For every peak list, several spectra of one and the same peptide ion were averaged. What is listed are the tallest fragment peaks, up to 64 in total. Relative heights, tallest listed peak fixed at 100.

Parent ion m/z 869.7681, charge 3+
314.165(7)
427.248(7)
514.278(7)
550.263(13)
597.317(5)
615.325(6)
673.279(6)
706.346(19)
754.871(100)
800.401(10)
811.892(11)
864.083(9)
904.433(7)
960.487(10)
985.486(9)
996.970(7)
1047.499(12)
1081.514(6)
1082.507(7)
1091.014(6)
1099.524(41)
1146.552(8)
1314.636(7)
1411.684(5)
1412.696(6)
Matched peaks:
314.165  b3
427.248  b4
514.278  b5
597.317  b6-H2O
615.325  b6
706.346  y14 2+
754.871  y15 2+
800.401  b9
811.892  y16 2+
864.083  precursor-NH3 3+
904.433  y18 2+
960.487  y9
985.486  b11
996.970  y21 2+
1047.499  y22 2+
1081.514  b12-H2O
1082.507  b12-NH3
1091.014  y23 2+
1099.524  b12
1146.552  y11
1314.636  y13
1411.684  y14
1412.696  y14 iso1
Top candidate: LAELSTGGAGQNPPPAGEGGEELQLSK
Estimated confidence: 90%
Runners-up: none
Modified residues: none; Intensity explained: 94%

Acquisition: Origin (species): Zea mays. Fragmentation by CID.